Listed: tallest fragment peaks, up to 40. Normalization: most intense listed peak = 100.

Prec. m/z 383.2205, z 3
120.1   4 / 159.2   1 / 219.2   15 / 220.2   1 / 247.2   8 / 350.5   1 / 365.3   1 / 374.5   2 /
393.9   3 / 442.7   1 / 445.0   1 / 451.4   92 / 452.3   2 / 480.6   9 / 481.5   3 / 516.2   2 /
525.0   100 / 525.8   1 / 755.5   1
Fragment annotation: 393.9 -> y6^2, 451.4 -> y7^2, 525.0 -> y8^2, 247.2 -> b2, 219.2 -> a2, 120.1 -> Imm-F
Proposed peptides:
1) VFDREQLLK (0.99)
Elemental formula: C52H86N14O15 | Calculated mass: 1146.6397 Da | Intensity explained: 88% | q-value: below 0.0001

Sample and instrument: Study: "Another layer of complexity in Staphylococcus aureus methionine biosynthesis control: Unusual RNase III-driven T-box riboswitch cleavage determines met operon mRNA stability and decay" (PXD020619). Sample source (organism): Staphylococcus aureus subsp. aureus str. Newman. Sample details: strain: Newman; material: cells; medium: chemically defined medium without methionine; treatment: methionine addition after methionine deprivation; dose: 10 mM methionine; time: 240 min after methionine addition; method: Orbitrap Elite, label-free. Enzymatic digestion was performed using trypsin. The fragments were produced by CID. The fragment scans are low resolution (about ±0.5 m/z).